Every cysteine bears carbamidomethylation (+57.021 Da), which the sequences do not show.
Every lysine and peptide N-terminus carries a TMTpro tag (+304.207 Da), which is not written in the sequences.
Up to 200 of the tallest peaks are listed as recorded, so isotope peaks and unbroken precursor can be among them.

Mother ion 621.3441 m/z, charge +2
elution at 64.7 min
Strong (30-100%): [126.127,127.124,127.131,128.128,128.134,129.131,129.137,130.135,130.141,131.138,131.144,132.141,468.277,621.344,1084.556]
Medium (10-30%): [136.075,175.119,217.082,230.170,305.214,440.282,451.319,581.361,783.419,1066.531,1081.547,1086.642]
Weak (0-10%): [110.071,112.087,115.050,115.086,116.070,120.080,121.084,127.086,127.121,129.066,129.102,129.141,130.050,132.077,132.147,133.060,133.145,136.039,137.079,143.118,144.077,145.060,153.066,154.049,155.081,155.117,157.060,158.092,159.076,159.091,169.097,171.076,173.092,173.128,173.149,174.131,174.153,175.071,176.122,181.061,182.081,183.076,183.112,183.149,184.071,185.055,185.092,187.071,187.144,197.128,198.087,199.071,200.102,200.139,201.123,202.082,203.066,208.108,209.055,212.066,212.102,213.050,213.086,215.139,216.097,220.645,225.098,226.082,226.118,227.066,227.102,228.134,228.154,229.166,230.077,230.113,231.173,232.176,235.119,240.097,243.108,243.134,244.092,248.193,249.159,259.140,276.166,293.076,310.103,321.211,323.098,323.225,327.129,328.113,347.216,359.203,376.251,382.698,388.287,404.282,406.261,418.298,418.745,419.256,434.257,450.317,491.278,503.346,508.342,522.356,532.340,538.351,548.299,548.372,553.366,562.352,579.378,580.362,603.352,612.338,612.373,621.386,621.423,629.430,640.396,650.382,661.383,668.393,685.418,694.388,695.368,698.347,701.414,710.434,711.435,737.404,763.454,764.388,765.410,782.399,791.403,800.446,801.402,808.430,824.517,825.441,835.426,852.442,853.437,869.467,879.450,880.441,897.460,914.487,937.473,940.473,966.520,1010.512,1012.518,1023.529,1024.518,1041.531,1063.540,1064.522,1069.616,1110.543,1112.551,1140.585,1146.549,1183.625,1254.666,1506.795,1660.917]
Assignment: ESFNALTR
Assignment confidence: 90%
PTMs: only the fixed ones
Molecular formula: C48[13C]7H89N13[15N]2O17
Precursor mass error: +0.0 ppm
Matched intensity: 52%
Backbone bonds with an ion: 5 of 7
Organism: Mus musculus
Residues the ladder does not order: S2-N4
Peaks accounted for: y1 (175.119), y2 (276.166), y7 (808.430), b1 (434.257), b4 (782.399), b5 (853.437), b6 (966.520), y1-NH3 (158.092), y2-NH3 (259.140), y7-NH3 (791.403), b4-H2O (764.388), b5-H2O (835.426), a1 (406.261), a5 (825.441), parent-H2O++ (612.338), parent++ (621.344), Imm-R-NH3 (112.087), Imm-F (120.080), cleaved tag (305.214), reporter (126.127), reporter (127.121), reporter (127.124), reporter (127.131), reporter (128.128), reporter (128.134), reporter (129.131), reporter (129.137), reporter (129.141), reporter (130.135), reporter (130.141), reporter (131.138), reporter (131.144), reporter (132.141), reporter (132.147), reporter (133.145), Imm-F 13C (121.084), y1 13C (176.122)

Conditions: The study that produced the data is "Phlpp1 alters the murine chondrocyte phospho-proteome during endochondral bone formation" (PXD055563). Sample: Mus musculus. Sample details: material: chondrocytes; extract: total protein (unenriched); fraction: 02. Enzyme used for proteolysis: trypsin. Tandem mass spectra were obtained on Orbitrap Fusion Lumos.